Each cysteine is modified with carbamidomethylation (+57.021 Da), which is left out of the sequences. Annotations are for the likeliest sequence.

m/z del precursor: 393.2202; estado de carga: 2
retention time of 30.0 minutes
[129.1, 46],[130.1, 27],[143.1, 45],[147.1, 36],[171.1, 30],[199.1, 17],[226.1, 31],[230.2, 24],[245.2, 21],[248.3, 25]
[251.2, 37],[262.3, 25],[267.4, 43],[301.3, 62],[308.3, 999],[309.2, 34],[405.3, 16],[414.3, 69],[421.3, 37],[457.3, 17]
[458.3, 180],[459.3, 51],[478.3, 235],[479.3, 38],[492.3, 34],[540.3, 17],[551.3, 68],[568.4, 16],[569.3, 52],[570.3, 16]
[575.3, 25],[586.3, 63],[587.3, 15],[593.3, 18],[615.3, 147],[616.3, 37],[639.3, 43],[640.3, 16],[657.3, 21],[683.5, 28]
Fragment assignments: [(147.1, "y_1+"), (478.3, "y_4+"), (615.3, "y_5+"), (171.1, "b_2+"), (421.3, "b_4+"), (492.3, "b_5+"), (639.3, "b_6+"), (129.1, "y_1-H2O+"), (143.1, "a_2+"), (308.3, "y_5++ or b_3+"), (479.3, "y_4+ iso1"), (616.3, "y_5+ iso1"), (640.3, "b_6+ iso1")]
Suggested sequence: GIHLAM(+15.99)K, 99%
PTMs: oxidation on M6 | Chemical formula: C34H60N10O9S | Backbone bonds with an ion: 5 of 6 | Precursor neutral mass: 784.426 Da

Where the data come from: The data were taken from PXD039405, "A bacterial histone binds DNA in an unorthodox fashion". Experimental condition: organism: Bdellovibrio bacteriovorus; material: cells; extract: sucrose gradient top fraction (soluble cytosolic proteins); method: LTQ Orbitrap Velos, CID, 120 min stepped gradient. Digestion of the proteins employed trypsin. Note that fragmentation was by CID. Fragment m/z values are accurate only to about 0.5.